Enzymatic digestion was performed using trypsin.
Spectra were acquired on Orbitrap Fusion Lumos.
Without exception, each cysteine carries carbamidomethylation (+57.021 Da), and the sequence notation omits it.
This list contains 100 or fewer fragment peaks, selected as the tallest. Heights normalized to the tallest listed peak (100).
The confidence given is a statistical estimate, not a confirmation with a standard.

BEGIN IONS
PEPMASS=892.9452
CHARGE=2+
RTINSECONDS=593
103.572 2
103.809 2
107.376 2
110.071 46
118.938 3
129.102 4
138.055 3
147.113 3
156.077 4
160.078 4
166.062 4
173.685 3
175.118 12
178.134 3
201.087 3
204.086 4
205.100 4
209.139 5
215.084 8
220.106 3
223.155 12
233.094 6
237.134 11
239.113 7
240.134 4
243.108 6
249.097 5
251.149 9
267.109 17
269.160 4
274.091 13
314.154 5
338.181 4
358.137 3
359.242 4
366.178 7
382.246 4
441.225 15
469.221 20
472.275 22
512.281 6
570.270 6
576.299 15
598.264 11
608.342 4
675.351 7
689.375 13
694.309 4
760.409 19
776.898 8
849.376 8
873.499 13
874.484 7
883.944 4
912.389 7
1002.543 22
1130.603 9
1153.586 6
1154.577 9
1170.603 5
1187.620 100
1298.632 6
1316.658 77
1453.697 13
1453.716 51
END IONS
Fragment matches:
| m/z | ion |
|---|---|
| 175.118 | y1 |
| 359.242 | y3 |
| 576.299 | y5 |
| 689.375 | y6 |
| 760.409 | y7 |
| 873.499 | y8 |
| 1002.543 | y9 |
| 1130.603 | y10 |
| 1187.620 | y11 |
| 1316.658 | y12 |
| 1453.716 | y13 |
| 776.898 | y14^2+ |
| 233.094 | b2 |
| 469.221 | b4 |
| 598.264 | b5 |
| 912.389 | b8 |
| 1170.603 | y11-NH3 |
| 1298.632 | y12-H2O |
| 215.084 | b2-H2O |
| 314.154 | b3-H2O |
| 205.100 | a2 |
| 441.225 | a4 |
| 570.270 | a5 |
| 883.944 | parent-H2O^2+ |
| 209.139 | int VH-CO |
| 237.134 | int VH |
| 239.113 | int HE-CO |
| 249.097 | int HE-H2O |
| 267.109 | int HE |
| 338.181 | int TVH |
| 366.178 | int VHE |
| 110.071 | immonium H |
Match: MTVHEGQELALGCLAR (prob. 0.99)
Modified residues: only the fixed ones
Chemical formula: C74H125N23O24S2
Monoisotopic mass: 1783.8709 Da
Precursor error: +2.8 ppm
Share of listed intensity explained: 74%
Backbone bonds with an ion: 12 of 15
Observed mass: 1783.876 Da
Residues whose order the peaks leave open: M1-T2, G12-C13, L14-A15